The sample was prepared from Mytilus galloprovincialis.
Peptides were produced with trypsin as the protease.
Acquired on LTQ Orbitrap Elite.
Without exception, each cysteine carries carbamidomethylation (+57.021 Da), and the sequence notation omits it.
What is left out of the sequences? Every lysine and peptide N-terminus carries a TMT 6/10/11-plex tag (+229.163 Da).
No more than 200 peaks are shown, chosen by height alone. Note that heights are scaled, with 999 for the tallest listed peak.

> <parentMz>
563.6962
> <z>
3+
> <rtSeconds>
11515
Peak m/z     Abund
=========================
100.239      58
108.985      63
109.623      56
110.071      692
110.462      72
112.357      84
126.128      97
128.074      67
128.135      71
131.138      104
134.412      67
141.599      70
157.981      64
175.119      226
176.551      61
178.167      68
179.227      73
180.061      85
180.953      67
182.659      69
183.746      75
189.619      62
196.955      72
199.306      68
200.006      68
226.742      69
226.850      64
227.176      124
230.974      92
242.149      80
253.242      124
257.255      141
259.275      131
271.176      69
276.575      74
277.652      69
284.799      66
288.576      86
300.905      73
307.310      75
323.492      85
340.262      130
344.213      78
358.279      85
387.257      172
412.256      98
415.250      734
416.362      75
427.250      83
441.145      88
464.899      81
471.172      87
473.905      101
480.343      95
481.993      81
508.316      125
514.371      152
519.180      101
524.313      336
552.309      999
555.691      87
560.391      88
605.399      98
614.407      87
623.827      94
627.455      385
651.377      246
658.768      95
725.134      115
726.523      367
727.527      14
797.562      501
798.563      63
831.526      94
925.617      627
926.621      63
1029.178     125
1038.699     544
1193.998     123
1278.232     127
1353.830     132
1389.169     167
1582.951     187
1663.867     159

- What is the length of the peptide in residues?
  Length: 13 residues.

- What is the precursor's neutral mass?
  In daltons, 1688.067, from (m/z − 1.00728) × 3.

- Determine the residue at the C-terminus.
  Arginine, written R.

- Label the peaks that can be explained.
  110.07 immonium H, 126.13 reporter, 128.14 reporter, 131.14 reporter, 175.12 y1, 227.18 int. LL, 242.15 int. LQ, 271.18 y2-NH3, 340.26 int. LLL, 344.21 b1, 387.26 a2, 412.26 int. VLQA, 415.25 b2, 514.37 y4, 524.31 a3, 552.31 b3, 627.46 y5, 651.38 b4, 726.52 y6, 727.53 y6 M+1, 797.56 y7, 798.56 y7 M+1, 925.62 y8, 926.62 y8 M+1, 1038.70 y9

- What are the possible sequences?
  NAHVLQAVLLLLR
Reliability: very strong, 99%

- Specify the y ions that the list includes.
  y1, y4, y5, y6, y7, y8 and y9.

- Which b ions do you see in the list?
  b1, b2, b3 and b4.

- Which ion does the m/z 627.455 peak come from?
  What appears at m/z 627.455 is y5, namely the last 5 residues (LLLLR), charge 1+.

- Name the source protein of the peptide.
  U2A'/phosphoprotein 32 family A C-terminal domain-containing protein (MGAL_10B067579, A0A8B6CT03), residues 266 to 278.